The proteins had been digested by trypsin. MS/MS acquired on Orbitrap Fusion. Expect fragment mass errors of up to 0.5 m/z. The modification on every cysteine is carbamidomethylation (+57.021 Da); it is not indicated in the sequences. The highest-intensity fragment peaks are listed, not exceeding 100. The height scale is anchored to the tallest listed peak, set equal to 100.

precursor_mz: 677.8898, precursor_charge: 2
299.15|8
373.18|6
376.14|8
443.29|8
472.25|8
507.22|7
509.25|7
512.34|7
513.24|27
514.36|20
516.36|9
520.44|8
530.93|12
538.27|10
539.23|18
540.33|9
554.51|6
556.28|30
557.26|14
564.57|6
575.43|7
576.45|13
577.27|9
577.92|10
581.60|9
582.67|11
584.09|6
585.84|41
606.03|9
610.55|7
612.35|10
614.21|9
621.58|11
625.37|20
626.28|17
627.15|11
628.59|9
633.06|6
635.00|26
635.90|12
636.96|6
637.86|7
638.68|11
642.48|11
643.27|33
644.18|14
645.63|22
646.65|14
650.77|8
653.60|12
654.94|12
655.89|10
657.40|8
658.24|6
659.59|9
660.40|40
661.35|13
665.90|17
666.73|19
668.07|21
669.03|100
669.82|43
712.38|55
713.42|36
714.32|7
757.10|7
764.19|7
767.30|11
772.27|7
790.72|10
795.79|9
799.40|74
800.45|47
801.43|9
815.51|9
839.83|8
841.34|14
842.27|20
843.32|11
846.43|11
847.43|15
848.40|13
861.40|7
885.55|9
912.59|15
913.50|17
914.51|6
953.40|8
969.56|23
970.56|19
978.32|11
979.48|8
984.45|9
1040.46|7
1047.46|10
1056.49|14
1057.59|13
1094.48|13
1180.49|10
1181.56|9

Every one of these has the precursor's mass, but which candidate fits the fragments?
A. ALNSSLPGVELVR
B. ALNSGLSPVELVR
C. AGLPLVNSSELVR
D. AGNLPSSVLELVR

B

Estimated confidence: near certain, 99%
Identified fragments:
516.36 → y4
712.38 → y6 +PV
799.40 → y7 +S
912.59 → y8 +L
969.56 → y9 +G
1056.49 → y10 +S
585.84 → y11++ +N
642.48 → y12++ +L
299.15 → b3 +ALN
443.29 → b5 +SG
556.28 → b6 +L
643.27 → b7 +S
538.27 → b6-H2O
539.23 → b6-NH3
625.37 → b7-H2O
669.03 → parent-H2O++
557.26 → b6 isotope
644.18 → b7 isotope
800.45 → y7 isotope